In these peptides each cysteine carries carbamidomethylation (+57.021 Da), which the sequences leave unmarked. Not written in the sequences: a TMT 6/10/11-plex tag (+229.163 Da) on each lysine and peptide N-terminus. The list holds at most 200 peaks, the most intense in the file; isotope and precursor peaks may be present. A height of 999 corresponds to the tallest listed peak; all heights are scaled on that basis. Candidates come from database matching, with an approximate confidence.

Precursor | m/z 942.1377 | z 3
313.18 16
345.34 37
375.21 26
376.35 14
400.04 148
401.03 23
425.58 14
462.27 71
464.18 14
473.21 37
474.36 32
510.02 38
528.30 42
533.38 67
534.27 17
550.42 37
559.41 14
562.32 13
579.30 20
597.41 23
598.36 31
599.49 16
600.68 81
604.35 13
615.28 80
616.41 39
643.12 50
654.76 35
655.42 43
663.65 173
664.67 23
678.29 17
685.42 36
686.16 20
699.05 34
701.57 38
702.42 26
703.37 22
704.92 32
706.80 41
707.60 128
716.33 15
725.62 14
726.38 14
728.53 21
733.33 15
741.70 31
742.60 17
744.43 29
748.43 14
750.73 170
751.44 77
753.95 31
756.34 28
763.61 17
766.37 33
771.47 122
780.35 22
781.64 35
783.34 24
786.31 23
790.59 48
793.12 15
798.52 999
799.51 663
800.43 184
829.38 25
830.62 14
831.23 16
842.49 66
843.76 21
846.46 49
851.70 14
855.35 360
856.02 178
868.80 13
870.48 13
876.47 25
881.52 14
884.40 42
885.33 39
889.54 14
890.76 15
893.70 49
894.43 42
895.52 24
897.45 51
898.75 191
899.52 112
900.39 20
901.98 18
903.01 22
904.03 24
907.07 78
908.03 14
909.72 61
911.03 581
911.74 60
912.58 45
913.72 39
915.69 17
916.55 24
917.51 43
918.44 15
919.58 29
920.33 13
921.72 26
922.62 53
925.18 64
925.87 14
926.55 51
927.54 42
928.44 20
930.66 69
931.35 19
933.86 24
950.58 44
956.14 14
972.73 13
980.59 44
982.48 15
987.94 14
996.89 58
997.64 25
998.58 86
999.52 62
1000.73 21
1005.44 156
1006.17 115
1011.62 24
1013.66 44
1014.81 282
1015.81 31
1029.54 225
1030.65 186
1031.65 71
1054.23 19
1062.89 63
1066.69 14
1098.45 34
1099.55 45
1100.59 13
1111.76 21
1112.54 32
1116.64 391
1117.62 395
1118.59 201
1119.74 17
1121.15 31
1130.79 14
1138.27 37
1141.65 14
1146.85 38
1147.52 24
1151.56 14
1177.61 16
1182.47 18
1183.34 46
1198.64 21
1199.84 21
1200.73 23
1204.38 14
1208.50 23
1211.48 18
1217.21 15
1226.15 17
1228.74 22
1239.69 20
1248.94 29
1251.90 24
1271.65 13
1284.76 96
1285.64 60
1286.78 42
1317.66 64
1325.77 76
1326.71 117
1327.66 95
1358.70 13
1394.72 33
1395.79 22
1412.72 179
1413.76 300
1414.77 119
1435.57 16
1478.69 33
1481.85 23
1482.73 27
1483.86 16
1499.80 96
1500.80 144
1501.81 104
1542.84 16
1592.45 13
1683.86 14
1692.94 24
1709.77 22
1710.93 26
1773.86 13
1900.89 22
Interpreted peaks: 798.52 y8 | 799.51 y8 isotope | 1116.64 b9 | 855.35 y17++ | 1029.54 b8 | 898.75 y18++ | 1030.65 b8 isotope | 1412.72 b12 or y14 | 663.65 y13++ | 750.73 b13++ | 400.04 y8++ | 1499.80 b13 | 1284.76 b11 | 998.58 y20++ | 462.27 y4 | 533.38 y5 | 1285.64 b11 isotope | 926.55 y9 | 1099.55 b9-NH3 | 1013.66 y10 | 701.57 y7 | 345.34 b1 | 473.21 b2 | 685.42 b4 | 375.21 y3 | 829.38 b6 | 916.55 b7 | 1228.74 y12 | 534.27 y5 isotope | 1100.59 b9-NH3 isotope
Proposed peptides:
#1 DQPDGSSLSPAQSPSQSQPPAASSLR - 99%
Modified residues: only the fixed ones | Elemental formula: C114[13C]4H191N34[15N]O45 | Error: +2.6 ppm | Backbone bonds with an ion: 17 of 25 | Source protein: Myosin phosphatase Rho-interacting protein (MPRIP, Q6WCQ1) | Taxon: Homo sapiens | Order taken from the database: P3-D4, G5-S6, P10-A11, Q12-S13, S15-Q16, P20-A21, S24-R26

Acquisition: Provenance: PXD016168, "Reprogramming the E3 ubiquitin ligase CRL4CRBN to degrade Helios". The origin of the sample is Homo sapiens. The sample: run type: fraction series; strain: Jurkat; material: cells; health: T-cell acute lymphoblastic leukemia cell line; time: 4 hours; tmt channels: vehicle (DMSO) x3, ALV1 1 µM, ALV2 1 µM; fraction: 20. The peptides result from digestion with trypsin. Setup: Orbitrap Fusion Lumos, CID. Fragments were measured at unit resolution, so match them within 0.5 m/z.